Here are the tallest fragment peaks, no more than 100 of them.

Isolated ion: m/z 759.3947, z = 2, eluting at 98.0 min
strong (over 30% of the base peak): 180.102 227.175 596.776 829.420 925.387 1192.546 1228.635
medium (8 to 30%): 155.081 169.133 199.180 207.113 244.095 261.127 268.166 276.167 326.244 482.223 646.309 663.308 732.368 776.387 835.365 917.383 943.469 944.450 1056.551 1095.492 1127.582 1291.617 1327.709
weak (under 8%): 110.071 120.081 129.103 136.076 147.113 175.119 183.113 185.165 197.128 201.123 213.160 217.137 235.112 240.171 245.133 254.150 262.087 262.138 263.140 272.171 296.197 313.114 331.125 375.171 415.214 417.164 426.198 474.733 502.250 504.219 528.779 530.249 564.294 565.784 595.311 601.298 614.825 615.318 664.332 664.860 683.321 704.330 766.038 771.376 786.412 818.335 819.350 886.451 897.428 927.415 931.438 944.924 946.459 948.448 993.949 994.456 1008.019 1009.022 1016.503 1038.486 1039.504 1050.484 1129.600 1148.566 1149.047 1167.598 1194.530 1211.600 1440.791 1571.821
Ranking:
1. IIVPGIC[Methylthio]IGNTDTR (near certain, 99%)
Mods: methylthio (MMTS) blocking on C7 | Precursor error: +0.4 ppm | Intensity explained: 50% | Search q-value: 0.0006 | Protein match: N-fatty-acyl-amino acid synthase/hydrolase PM20D1 (Pm20d1, A6IC31) | Species: Rattus norvegicus | Neutral mass: 1516.775 Da
Peak annotations: y1 175.119, y2 276.167, y6 663.308, y7 776.387, y8 925.387, y10 1095.492, y11 1192.546, y11++ 596.776, y12 1291.617, y12++ 646.309, b2 227.175, b3 326.244, a2 199.180, internal PG 155.081, internal VP-CO 169.133, internal IV-CO 185.165, internal VP 197.128, internal IV 213.160, internal VPG 254.150, internal PGI 268.166, internal NTD-H2O 313.114, internal NTD 331.125, internal PGIC[Methylthio] 417.164, internal PGIC[Methylthio]I 530.249

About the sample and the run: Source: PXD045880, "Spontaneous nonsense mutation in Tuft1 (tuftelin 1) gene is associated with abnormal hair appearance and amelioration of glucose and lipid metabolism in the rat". Organism: Rattus norvegicus. Conditions of this sample: strain: BXH6 recombinant inbred; material: liver; genotype: wild type. For digestion, trypsin was used. The measurements used Orbitrap Exploris 480 as the mass spectrometer and HCD for fragmentation.